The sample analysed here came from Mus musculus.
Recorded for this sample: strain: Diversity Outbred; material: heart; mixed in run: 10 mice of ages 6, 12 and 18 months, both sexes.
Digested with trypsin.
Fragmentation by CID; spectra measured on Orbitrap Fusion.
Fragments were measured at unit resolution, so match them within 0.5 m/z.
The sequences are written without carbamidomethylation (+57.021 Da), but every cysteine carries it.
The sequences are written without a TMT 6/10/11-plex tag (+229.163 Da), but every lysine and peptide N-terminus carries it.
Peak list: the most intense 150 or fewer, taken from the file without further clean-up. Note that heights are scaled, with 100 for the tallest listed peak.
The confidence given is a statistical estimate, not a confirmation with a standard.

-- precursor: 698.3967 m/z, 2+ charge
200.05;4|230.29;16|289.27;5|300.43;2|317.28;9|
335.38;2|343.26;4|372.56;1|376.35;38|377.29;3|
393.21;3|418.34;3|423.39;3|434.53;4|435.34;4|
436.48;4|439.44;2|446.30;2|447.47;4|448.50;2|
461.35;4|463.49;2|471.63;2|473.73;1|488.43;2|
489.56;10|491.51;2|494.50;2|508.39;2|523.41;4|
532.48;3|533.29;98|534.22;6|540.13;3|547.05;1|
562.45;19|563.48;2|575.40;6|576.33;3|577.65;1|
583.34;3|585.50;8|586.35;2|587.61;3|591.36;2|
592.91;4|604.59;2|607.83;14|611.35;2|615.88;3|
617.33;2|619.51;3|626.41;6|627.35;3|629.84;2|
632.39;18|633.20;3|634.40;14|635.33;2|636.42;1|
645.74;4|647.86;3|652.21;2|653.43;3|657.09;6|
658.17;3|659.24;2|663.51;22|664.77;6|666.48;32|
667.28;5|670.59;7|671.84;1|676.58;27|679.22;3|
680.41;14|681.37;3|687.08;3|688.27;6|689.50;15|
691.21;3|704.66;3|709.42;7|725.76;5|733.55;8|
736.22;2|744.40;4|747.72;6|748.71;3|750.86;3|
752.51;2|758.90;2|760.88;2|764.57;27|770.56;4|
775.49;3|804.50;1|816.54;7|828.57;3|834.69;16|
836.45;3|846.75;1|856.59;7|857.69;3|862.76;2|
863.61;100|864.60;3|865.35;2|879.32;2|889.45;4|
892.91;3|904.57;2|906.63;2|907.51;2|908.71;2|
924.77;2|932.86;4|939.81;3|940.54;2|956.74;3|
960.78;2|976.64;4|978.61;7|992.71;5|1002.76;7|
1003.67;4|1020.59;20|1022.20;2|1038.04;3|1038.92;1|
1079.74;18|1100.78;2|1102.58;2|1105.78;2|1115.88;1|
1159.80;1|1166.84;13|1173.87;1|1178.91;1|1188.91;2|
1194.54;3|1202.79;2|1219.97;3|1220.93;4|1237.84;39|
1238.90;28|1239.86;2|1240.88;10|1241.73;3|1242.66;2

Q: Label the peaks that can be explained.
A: y1 +K at 376.35 | y2 +W at 562.45 | y3 +T at 663.51 | y4 +T at 764.57 | y5 +V at 863.61 | y6 +D at 978.61 | y7 +T at 1079.74 | b1 +S at 317.28 | b2 +T at 418.34 | b3 +D at 533.29 | b4 +V at 632.39 | b5 +T at 733.55 | b6 +T at 834.69 | b7 +W at 1020.59 | b6-H2O at 816.54 | a1 at 289.27 | p-H2O²⁺ at 689.50 | y1 13C at 377.29 | b3 13C at 534.22 | y2 13C at 563.48 | b4 13C at 633.20 | y5 13C at 864.60

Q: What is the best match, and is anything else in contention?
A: STDVTTWK (99%)

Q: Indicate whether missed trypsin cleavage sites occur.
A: Count: 0.

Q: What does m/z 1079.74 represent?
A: The identity of the m/z 1079.74 peak is y7: the last 7 residues (TDVTTWK), charge 1+.

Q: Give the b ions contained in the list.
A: b1, b2, b3, b4, b5, b6 and b7.

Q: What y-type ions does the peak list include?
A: y1, y2, y3, y4, y5, y6 and y7.